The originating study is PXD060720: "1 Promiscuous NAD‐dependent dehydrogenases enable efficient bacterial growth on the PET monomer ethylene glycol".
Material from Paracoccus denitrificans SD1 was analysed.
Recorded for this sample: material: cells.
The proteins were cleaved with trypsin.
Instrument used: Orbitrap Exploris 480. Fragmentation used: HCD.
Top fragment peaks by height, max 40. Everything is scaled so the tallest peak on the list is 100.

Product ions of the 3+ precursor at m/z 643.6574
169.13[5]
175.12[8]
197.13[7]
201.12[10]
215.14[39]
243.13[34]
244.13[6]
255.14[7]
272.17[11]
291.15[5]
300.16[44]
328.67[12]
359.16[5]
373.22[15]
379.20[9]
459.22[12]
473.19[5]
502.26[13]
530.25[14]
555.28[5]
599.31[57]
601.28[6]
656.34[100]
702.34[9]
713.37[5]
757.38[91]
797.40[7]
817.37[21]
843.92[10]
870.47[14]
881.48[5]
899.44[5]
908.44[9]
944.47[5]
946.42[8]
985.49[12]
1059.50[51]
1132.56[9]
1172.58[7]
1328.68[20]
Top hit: IEDDKPVFDITGPETPR, 99%
Formula: C85H133N21O30
Precursor error: -1.2 ppm
Bonds covered: 14 of 16
Source protein: ATP-dependent Clp protease, ATP-binding subunit clpA (Pden_3812, A1B8N4)
Position in protein: 744-760
Protein's organism: Paracoccus denitrificans
Annotated peaks:
656.34,y6
757.38,y7
599.31,y5
1059.50,b9
300.16,y5^2
215.14,a2
243.13,b2
1328.68,y12
373.22,y3
870.47,y8
530.25,b9^2
502.26,y4
459.22,PVFD internal
328.67,y6^2
985.49,y9
272.17,y2
843.92,y15^2
1132.56,y10
908.44,y16^2
379.20,y7^2
175.12,y1
255.14,y2-NH3
1172.58,b10
197.13,PV internal
797.40,b7
601.28,b5
244.13,DK internal
899.44,y16-H2O^2
944.47,b8
169.13,PV-CO internal
473.19,b4
359.16,DDK internal
291.15,y5-H2O^2